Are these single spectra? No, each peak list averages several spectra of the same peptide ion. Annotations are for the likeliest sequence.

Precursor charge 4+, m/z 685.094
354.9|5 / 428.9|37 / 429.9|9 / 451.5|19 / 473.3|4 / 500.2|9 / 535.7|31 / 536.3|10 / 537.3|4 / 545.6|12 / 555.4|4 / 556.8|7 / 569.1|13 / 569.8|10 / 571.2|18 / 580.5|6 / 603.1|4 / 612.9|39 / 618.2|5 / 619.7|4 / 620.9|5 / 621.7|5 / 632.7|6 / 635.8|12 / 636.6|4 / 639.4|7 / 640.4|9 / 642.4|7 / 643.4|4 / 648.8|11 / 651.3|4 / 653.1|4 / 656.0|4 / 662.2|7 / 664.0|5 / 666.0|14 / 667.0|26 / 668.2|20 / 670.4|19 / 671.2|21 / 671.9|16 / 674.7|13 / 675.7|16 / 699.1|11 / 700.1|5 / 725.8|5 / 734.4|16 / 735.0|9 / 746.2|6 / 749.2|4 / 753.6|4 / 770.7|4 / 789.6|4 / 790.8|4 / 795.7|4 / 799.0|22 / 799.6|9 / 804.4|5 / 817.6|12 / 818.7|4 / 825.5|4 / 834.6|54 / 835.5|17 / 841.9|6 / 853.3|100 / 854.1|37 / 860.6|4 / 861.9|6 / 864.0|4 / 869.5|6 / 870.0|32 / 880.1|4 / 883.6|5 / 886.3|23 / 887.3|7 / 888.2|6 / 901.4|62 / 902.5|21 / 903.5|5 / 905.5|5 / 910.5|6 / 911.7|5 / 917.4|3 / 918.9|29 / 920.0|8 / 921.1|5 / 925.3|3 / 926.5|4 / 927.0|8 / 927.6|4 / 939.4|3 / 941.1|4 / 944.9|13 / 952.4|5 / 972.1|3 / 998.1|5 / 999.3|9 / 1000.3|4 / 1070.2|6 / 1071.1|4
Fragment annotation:
mz,ion
804.4,y6
901.4,y7 +P
699.1,y12^2
734.4,y13^2 +A
799.0,y14^2 +E
834.6,y15^2 +A
870.0,y16^2 +A
428.9,b4
886.3,b8
999.3,b9 +I
535.7,b10^2 +A
635.8,b12^2 +AE
671.2,b13^2 +A
853.3,b17^2
918.9,b18^2 +M
670.4,b6 or y11^2
429.9,b4 M+1
887.3,b8 M+1
902.5,y7 M+1
1000.3,b9 M+1
What it could be:
1. VDVDQLSEIAAEAGVHAMPSFFLYK [0.99]
PTMs: none; Residues the ladder does not order: V1-D4, Q5-E8, G14-A17, S20-K25

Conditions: Taxonomy: Schizosaccharomyces pombe. Ion dissociation was performed by CID. Expect fragment mass errors of up to 0.5 m/z.